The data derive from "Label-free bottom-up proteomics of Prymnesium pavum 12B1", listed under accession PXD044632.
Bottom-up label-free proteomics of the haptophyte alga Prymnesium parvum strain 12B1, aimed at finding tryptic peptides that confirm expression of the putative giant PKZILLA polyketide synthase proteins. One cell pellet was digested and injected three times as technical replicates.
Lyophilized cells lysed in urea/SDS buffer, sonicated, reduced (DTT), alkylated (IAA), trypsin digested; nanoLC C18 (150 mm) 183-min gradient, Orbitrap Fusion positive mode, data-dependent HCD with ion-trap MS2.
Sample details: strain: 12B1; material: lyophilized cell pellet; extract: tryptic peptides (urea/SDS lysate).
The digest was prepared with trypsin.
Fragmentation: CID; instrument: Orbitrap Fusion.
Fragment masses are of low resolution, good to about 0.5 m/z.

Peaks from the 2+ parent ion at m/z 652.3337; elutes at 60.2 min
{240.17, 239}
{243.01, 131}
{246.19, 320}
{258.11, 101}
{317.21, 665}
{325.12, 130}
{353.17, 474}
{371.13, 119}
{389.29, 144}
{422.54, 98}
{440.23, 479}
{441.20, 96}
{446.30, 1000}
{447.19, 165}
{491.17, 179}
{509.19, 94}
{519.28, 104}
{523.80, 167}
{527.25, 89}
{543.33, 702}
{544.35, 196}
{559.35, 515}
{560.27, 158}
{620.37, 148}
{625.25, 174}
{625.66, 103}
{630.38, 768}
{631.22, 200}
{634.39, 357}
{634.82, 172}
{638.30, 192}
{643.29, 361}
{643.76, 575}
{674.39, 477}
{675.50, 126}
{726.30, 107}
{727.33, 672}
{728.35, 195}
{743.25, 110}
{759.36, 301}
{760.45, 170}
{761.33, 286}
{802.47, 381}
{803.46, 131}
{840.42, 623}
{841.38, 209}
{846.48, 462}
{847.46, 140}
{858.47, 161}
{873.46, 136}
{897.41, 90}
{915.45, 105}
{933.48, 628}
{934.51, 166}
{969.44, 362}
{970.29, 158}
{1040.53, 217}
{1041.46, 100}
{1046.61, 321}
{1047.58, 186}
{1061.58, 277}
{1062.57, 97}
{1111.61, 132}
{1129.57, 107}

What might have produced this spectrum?
LESTAQMPTGLR [0.99]

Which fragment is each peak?
446.30 y4; 447.19 y4 13C; 543.33 y5; 544.35 y5 13C; 630.38 b6; 631.22 b6 13C; 643.29 prec-H2O++; 674.39 y6; 675.50 y6 13C; 761.33 b7; 802.47 y7; 803.46 y7 13C; 840.42 b8-H2O; 858.47 b8; 873.46 y8; 1061.58 y10; 1062.57 y10 13C; 1111.61 b11-H2O; 1129.57 b11

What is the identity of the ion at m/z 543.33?
Assignment for m/z 543.33: y5, i.e. the last 5 residues (PTGLR), charge 1+.

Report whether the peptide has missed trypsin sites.
Missed sites: 0.